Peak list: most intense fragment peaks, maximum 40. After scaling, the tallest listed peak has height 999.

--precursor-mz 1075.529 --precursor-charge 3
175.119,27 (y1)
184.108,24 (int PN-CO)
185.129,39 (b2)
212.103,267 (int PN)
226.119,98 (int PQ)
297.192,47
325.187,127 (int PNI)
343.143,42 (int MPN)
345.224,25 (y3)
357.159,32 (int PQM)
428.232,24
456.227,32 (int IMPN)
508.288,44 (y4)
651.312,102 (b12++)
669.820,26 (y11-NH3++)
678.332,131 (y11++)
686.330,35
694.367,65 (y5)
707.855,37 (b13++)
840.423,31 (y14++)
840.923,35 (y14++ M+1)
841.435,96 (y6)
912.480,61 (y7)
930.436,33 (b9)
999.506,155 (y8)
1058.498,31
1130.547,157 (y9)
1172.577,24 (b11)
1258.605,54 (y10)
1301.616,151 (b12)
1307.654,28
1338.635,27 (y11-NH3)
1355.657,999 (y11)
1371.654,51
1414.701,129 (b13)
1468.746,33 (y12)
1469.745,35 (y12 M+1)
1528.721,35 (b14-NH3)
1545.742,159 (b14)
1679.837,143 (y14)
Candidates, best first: {"IAATMENAQK(cam)GEIMPNIPQMSAFWYAVR": 0.65, "other": 0.35}

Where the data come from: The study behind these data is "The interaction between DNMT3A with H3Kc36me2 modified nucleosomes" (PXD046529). Species sampled: Homo sapiens. Enzyme used for proteolysis: trypsin. Which instrument? Orbitrap Fusion Lumos.